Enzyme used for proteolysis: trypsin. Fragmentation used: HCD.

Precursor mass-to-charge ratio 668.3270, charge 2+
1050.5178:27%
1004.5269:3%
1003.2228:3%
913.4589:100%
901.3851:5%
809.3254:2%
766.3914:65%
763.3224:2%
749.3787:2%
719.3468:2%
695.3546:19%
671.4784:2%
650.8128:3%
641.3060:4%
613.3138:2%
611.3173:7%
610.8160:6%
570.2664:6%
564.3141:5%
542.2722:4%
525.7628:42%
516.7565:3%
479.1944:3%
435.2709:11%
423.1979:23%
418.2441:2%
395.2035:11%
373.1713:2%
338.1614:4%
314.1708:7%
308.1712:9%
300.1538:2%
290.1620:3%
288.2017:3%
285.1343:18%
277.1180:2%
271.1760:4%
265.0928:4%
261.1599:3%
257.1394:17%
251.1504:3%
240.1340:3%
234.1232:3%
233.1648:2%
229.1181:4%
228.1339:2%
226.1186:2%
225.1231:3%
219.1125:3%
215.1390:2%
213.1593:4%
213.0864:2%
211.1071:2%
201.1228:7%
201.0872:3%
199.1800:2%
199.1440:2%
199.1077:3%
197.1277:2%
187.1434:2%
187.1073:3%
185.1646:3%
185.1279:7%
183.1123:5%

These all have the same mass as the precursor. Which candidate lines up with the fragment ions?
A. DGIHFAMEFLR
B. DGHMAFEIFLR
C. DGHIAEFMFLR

Choice A (DGIHFAMEFLR).

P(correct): 0.99
Peak identities: int(FA) at 219.1125; int(FL-CO) at 233.1648; int(IH) at 251.1504; int(HF-CO) at 257.1394; int(FL) at 261.1599; y_2-NH3 at 271.1760; int(EF) at 277.1180; int(HF) at 285.1343; y_2 at 288.2017; int(GIH) at 308.1712; a_4 at 395.2035; y_3-NH3 at 418.2441; b_4 at 423.1979; y_3 at 435.2709; int(FAME) at 479.1944; y_8-H2O^2+ at 516.7565; y_8^2+ at 525.7628; a_5 at 542.2722; y_4 at 564.3141; b_5 at 570.2664; y_10^2+ at 610.8160; y_10^2+ M+1 at 611.3173; b_6 at 641.3060; y_5 at 695.3546; y_6 at 766.3914; b_8 at 901.3851; y_7 at 913.4589; y_8 at 1050.5178